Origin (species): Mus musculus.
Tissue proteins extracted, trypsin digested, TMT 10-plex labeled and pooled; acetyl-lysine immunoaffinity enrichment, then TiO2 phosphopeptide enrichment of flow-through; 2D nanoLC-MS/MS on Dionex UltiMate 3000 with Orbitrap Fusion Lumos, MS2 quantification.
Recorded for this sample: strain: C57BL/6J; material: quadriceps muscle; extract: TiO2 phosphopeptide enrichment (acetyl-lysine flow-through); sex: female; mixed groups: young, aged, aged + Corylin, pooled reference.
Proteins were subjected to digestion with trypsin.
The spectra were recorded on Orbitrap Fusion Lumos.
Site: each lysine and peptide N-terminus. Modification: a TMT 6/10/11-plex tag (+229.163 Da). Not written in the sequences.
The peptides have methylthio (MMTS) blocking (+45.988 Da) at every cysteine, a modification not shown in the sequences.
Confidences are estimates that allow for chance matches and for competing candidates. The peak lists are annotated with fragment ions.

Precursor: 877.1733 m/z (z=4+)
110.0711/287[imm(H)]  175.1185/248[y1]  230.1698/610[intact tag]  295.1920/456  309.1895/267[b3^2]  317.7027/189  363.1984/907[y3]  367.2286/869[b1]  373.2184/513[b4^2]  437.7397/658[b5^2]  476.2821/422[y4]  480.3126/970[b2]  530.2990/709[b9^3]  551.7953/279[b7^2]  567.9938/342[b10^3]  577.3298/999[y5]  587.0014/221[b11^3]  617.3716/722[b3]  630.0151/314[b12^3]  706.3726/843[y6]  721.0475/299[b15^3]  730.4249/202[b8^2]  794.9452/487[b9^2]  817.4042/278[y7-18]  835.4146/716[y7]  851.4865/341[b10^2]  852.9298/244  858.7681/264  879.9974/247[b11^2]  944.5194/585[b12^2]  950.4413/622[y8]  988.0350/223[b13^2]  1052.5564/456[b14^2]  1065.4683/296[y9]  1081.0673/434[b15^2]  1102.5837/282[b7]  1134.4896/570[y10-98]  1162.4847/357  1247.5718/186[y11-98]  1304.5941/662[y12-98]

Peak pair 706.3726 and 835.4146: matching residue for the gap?
Observed 129.0420, residue mass 129.0426, matched to glutamate (E).

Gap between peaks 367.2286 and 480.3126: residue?
The spacing comes out at 113.0840. That corresponds to leucine or isoleucine (L/I), residue mass 113.0841.

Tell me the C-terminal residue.
Arginine, R.

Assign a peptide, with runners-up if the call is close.
HIHQELDKELGESEGLS[+79.9663]DDEETISTR
How sure: 0.99